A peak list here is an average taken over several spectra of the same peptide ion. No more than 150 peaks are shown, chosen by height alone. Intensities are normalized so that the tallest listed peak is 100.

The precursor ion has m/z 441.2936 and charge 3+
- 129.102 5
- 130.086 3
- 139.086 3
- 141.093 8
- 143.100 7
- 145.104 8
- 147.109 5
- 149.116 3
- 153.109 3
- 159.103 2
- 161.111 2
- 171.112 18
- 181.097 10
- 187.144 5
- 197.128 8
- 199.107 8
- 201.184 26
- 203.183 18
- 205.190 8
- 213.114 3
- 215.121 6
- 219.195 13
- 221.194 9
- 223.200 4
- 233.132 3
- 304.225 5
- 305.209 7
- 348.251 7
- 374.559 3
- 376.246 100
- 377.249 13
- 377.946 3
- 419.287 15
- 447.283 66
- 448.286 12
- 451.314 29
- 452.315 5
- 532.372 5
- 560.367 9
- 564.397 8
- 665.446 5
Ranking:
1. (+304.21)-AAIPTIK(+304.21): 99%
Modified residues: an iTRAQ 8-plex tag on the N-terminus and an iTRAQ 8-plex tag on K7
Chemical formula: C47[13C]14H108N14[15N]2O15
Theoretical neutral mass: 1320.8590 Da
Backbone bonds with an ion: 6 of 6
Interpreted peaks: 171.112: internal-PT-28; 181.097: internal-PT-18; 199.107: internal-PT; 305.209: tag ion; 348.251: a1; 376.246: b1; 377.249: b1+i; 419.287: a2; 447.283: b2; 448.286: b2+i; 451.314: y1; 452.315: y1+i; 532.372: a3; 560.367: b3; 564.397: y2; 665.446: y3

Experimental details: Material from Arabidopsis thaliana was analysed. The spectra were recorded with HCD fragmentation.